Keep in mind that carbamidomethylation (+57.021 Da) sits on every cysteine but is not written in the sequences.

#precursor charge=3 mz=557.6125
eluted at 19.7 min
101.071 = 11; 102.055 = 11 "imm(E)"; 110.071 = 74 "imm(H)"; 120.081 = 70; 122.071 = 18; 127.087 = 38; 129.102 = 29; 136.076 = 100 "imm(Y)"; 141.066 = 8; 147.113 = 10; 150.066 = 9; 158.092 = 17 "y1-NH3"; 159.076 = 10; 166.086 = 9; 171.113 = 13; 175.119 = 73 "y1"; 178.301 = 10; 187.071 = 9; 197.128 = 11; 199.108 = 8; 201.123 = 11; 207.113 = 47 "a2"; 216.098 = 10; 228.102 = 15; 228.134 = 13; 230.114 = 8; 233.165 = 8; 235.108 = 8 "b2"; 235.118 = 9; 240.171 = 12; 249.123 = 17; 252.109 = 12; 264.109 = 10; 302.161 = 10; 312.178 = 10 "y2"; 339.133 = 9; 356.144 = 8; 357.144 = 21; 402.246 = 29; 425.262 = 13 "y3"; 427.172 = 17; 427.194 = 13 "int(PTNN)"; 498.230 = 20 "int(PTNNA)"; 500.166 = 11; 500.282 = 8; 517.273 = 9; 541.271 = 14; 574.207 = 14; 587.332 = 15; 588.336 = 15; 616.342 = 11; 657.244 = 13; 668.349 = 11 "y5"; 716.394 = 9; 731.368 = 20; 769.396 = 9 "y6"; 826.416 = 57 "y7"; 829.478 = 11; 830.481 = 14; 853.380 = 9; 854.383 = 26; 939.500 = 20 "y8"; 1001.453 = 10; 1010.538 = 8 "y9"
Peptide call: AYPTNNAIGTNELHR
Confidence: very high
Elemental formula: C71H111N23O24
Mass error: -0.9 ppm
Order not shown by the fragments: A1-Y2, P3-N6, N11-E12

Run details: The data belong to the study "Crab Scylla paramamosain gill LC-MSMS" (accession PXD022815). The sample material stems from Scylla paramamosain. Digestion protease: trypsin. Recorded with HCD fragmentation (instrument: Orbitrap Fusion Lumos).